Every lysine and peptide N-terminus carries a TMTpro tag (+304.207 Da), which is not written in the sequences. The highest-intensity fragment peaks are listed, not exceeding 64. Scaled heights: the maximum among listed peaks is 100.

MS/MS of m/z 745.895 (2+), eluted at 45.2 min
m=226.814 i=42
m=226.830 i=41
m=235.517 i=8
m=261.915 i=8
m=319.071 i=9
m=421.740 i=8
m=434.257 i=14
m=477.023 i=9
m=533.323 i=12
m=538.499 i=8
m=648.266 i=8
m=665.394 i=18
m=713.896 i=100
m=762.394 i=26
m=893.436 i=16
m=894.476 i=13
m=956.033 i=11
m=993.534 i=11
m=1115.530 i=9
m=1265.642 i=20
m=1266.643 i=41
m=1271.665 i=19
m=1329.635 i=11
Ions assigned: {"434.257": "b1 +E", "533.323": "b2 +V", "762.394": "b4 +ND", "893.436": "b5 +M", "665.394": "y3-CH4SO", "993.534": "y6-CH4SO", "713.896": "precursor-CH4SO++"}
Best match: EVNDMM[Oxidation]K (85%)
Matched intensity: 43%; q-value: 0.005; Source protein: Uncharacterized protein (Bd2737, Q6MJN5); Taxon: Bdellovibrio bacteriovorus; Residues whose order the peaks leave open: N3-D4, M6-K7

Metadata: The sample originates from Bdellovibrio bacteriovorus HD100. Proteolysis was carried out with trypsin. Instrument | Orbitrap Fusion Lumos.